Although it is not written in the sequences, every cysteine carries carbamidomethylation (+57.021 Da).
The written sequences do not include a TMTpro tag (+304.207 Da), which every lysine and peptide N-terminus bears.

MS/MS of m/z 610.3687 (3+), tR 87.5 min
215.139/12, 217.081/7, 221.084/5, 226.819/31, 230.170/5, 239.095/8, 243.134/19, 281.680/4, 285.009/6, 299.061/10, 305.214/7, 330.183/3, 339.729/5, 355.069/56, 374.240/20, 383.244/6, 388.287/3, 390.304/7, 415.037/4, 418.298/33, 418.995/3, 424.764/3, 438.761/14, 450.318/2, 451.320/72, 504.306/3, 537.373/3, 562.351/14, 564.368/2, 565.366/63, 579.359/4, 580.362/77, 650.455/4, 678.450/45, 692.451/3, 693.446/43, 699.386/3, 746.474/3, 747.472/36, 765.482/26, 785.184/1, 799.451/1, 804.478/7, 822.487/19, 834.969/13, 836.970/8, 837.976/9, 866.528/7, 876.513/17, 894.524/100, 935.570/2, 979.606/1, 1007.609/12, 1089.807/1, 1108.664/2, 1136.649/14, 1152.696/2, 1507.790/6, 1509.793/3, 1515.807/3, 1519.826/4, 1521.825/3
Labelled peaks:
451.320: y1+ +K
580.362: y2+ +E
693.446: y3+ +L
822.487: y4+ +E
935.570: y5+ +L
418.298: b1+ +I
565.366: b2+ +F
678.450: b3+ +I
765.482: b4+ +S
894.524: b5+ +E
1007.609: b6+ +L
1136.649: b7+ +E
562.351: y2-H2O+
281.680: y2-H2O++
804.478: y4-H2O+
747.472: b4-H2O+
876.513: b5-H2O+
390.304: a1+
537.373: a2+
650.455: a3+
866.528: a5+
215.139: int EL-CO
217.081: int SE
243.134: int EL
305.214: cleaved tag
Peptide: IFISELELEK
Certainty: 99%
Modifications: only the fixed ones
Calculated monoisotopic mass: 1828.0843 Da
Explained intensity: 72%
Observed mass: 1828.084 Da
Order not fixed by the main ion series: none

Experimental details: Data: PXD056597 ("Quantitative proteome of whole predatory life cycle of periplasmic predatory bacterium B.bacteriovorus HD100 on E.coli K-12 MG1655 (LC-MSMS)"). The analysed material came from Bdellovibrio bacteriovorus HD100. The sample: strain: HD100 and K-12 MG1655; material: cell pellet; genotype: wild type; medium: Ca/HEPES buffer. Digestion: trypsin. MS instrument: Orbitrap Fusion Lumos.